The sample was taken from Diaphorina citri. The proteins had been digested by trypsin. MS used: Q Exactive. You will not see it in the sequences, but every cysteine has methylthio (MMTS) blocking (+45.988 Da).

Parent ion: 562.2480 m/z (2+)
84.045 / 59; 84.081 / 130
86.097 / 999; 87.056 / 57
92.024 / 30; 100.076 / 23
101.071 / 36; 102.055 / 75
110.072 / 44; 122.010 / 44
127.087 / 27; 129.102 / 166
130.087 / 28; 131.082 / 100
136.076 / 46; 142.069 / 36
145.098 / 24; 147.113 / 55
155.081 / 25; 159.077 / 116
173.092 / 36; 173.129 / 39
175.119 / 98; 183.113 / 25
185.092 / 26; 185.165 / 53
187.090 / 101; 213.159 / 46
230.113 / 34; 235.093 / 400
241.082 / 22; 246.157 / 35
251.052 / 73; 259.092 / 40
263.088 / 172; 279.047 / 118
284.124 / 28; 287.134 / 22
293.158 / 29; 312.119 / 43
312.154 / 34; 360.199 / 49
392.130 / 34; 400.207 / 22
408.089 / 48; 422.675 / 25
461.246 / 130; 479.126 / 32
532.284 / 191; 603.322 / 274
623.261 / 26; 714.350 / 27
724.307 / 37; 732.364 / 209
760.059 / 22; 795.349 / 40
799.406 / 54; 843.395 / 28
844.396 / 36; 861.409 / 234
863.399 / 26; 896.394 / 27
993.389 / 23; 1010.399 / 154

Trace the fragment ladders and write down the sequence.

Precursor neutral mass is 1122.481 Da (m/z 562.2480, charge state 2+).

From a start of water plus a proton (19.018), the y ions read from the C-terminal end:
y1 175.119: +156.101 = R
y2 246.157: +71.038 = A
y3 360.199: +114.042 = N
y4 461.246: +101.047 = T
y5 532.284: +71.038 = A
y6 603.322: +71.038 = A
y7 732.364: +129.042 = E
y8 861.409: +129.045 = E
y9 1010.399: +148.990 = C(+45.99)
Remaining mass between the last y ion and MH+: 113.09 = L/I

Here is the b series, read from the N-terminus and starting from a proton (1.007):
b2 263.088: +262.081 = maybe C(+45.99) + L/I, or D + F, or D + M(+15.99), or M + M; order not shown
b3 392.130: +129.042 = E

Result: ICEEAATNAR, 1122.480 Da (calculated). The masses do not tell L from I, so that choice is not read from the ladders.

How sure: 99%
Labelled peaks: 84.05 = E-18 immonium; 86.10 = L/I immonium; 87.06 = N immonium; 102.06 = E immonium; 145.10 = internal AT-28; 155.08 = internal AT-18; 173.09 = internal AT; 175.12 = y1; 235.09 = a2; 241.08 = internal EE-18; 246.16 = y2; 251.05 = internal CE-28; 259.09 = internal EE; 263.09 = b2; 279.05 = internal CE; 287.13 = internal ATN; 293.16 = y6-18^2+; 360.20 = y3; 392.13 = b3; 408.09 = internal CEE; 461.25 = y4; 479.13 = internal CEEA; 532.28 = y5; 603.32 = y6; 714.35 = y7-18; 732.36 = y7; 843.40 = y8-18; 861.41 = y8; 1010.40 = y9